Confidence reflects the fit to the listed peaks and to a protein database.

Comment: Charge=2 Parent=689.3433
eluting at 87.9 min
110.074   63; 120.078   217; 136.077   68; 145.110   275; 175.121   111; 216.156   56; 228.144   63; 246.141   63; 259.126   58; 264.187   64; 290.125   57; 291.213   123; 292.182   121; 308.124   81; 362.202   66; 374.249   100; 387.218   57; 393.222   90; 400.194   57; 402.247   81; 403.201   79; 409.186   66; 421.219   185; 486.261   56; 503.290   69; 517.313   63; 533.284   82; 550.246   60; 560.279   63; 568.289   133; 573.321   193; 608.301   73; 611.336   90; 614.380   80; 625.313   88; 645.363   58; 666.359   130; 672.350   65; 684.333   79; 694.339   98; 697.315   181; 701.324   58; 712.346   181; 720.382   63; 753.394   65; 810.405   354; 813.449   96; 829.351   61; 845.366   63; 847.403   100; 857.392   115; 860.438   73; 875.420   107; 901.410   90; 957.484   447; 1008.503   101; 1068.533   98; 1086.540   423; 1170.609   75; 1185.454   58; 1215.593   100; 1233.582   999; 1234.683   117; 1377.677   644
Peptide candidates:
  [iTRAQ4plex]-FEFGSYVQTR (99%)
Theoretical neutral mass: 1376.6847 Da | Explained intensity: 42% | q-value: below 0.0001 | Order taken from the database: V7-T9
Peak labels: [(120.078, "imm(F)"), (136.077, "imm(Y)"), (145.110, "whole tag"), (175.121, "y(1)"), (264.187, "a(1)"), (292.182, "b(1)"), (308.124, "GSY internal"), (393.222, "a(2)"), (421.219, "b(2)"), (486.261, "y(4)-17"), (503.290, "y(4)"), (568.289, "b(3)"), (625.313, "b(4)"), (666.359, "y(5)"), (694.339, "b(5)-18"), (712.346, "b(5)"), (753.394, "y(6)"), (810.405, "y(7)"), (857.392, "b(6)-18"), (875.420, "b(6)"), (957.484, "y(8)"), (1086.540, "y(9)")]

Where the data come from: Sample source (organism): Acidithiobacillus ferrooxidans ATCC 53993. The study asks how the biomining acidophile Acidithiobacillus ferrooxidans ATCC 53993 copes with high cadmium concentrations. Cells grown without cadmium, cells adapted to 100 mM CdSO4 and cells given a 60 min shock in 75 mM CdSO4 were compared by iTRAQ 4-plex quantitative proteomics. The three labelled samples were pooled into one mix, which was injected three times as technical replicates. Proteins were cut into peptides with trypsin. The measurements were made on TripleTOF 5600.